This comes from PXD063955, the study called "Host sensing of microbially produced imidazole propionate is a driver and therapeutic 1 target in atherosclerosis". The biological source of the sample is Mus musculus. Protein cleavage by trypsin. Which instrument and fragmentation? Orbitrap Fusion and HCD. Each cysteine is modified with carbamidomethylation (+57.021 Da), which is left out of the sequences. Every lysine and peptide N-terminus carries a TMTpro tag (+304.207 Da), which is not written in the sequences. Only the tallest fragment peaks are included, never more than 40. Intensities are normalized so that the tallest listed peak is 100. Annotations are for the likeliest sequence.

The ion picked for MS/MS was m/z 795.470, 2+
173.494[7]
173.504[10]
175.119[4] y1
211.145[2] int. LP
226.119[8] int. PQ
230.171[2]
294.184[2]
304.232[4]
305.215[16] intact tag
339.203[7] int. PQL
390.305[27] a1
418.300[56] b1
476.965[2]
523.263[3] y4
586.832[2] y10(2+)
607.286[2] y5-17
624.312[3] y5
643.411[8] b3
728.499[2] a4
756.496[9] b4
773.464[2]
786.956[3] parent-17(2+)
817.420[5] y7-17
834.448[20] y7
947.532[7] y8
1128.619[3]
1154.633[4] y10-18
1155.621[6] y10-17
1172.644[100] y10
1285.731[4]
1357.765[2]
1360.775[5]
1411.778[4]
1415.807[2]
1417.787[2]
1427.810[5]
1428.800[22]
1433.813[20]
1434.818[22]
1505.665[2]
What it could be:
1. LPQLPITNFSR (99%)
Modifications: only the fixed ones; Chemical formula: C67[13C]7H121N17[15N]2O19; Calculated mass: 1588.9262 Da; Share of listed intensity explained: 71%; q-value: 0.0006; Measured neutral mass: 1588.925 Da; Order not shown by the fragments: P2-Q3, P5-I6, N8-S10